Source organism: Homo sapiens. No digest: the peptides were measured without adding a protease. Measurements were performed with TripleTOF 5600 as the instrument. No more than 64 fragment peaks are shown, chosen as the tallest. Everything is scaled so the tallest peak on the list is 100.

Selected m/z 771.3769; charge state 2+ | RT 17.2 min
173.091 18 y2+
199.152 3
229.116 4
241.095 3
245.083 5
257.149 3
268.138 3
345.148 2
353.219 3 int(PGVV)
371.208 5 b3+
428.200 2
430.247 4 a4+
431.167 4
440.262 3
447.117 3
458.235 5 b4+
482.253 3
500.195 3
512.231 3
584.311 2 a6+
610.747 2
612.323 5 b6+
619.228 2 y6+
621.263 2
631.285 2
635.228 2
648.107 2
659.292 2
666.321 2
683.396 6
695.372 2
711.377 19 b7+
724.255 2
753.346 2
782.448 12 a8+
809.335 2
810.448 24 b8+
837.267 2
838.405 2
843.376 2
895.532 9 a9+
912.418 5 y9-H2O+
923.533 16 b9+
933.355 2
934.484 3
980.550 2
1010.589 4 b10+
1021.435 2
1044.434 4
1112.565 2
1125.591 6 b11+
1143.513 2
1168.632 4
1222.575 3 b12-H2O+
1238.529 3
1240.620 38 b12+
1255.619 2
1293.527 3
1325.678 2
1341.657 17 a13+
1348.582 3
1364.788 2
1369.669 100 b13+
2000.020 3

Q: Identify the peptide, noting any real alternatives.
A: (+42.01)-ATRSPGVVISDDEPG
Posterior probability: 0.99

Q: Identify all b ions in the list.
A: b3, b4, b6, b7, b8, b9, b10, b11, b12 and b13.